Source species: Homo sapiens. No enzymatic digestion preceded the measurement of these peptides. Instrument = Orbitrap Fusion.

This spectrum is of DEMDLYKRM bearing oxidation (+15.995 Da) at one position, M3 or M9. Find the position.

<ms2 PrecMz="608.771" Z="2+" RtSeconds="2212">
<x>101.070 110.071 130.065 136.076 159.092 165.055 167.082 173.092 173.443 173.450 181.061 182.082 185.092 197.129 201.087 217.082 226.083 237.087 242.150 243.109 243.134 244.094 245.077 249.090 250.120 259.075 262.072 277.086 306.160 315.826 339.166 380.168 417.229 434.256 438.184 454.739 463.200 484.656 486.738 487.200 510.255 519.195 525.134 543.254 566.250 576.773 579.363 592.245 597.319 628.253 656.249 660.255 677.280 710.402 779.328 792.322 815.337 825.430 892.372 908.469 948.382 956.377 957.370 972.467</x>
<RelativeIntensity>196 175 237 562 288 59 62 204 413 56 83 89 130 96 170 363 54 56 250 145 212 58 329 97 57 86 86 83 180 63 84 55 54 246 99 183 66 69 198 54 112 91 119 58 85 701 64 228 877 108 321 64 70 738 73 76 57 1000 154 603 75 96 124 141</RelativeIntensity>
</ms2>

DEM[+15.9949]DLYKRM, with M3 as the site. y4 at 597.319, y5 at 710.402 and y6 at 825.430 can be matched with the modification on M3, but not with it on M9.

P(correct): 99%
Peaks accounted for:
mz,ion
136.076,Y immonium
217.082,a2
245.077,b2
306.160,y2
417.229,y3-NH3
434.256,y3
454.739,y7-CH4SO 2+
486.738,y7 2+
576.773,p-CH4SO 2+
597.319,y4
710.402,y5
825.430,y6
908.469,y7-CH4SO
972.467,y7